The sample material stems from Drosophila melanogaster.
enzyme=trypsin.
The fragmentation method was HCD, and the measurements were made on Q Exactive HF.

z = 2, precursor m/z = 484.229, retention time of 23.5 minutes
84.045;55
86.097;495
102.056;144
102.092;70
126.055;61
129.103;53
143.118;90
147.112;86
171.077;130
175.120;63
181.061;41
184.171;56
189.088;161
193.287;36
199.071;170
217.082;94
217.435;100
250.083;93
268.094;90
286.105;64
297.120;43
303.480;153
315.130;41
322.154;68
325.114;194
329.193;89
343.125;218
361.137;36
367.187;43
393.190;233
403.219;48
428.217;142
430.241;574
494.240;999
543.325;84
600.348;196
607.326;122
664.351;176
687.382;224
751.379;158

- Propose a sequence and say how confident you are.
  ESSGITAM[Oxidation]R
Posterior probability: 99%

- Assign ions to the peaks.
  175.120 -> y1, 322.154 -> y2, 393.190 -> y3, 494.240 -> y4, 607.326 -> y5, 664.351 -> y6, 751.379 -> y7, 217.082 -> b2, 361.137 -> b4, 329.193 -> y3-64, 430.241 -> y4-64, 543.325 -> y5-64, 600.348 -> y6-64, 687.382 -> y7-64, 367.187 -> y7-18(2+), 199.071 -> b2-18, 286.105 -> b3-18, 343.125 -> b4-18, 102.056 -> a1, 189.088 -> a2, 84.045 -> E-18 immonium, 86.097 -> L/I immonium

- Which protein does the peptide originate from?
  Actin-related protein 2/3 complex subunit (Arpc1, O97182), residues 299 to 307.

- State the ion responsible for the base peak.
  The ion y4 accounts for m/z 494.240: the last 4 residues (TAMR), charge 1+.

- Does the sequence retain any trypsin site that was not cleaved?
  It has none.

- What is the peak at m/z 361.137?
  That's b4 at m/z 361.137, in other words the first 4 residues (ESSG), charge 1+.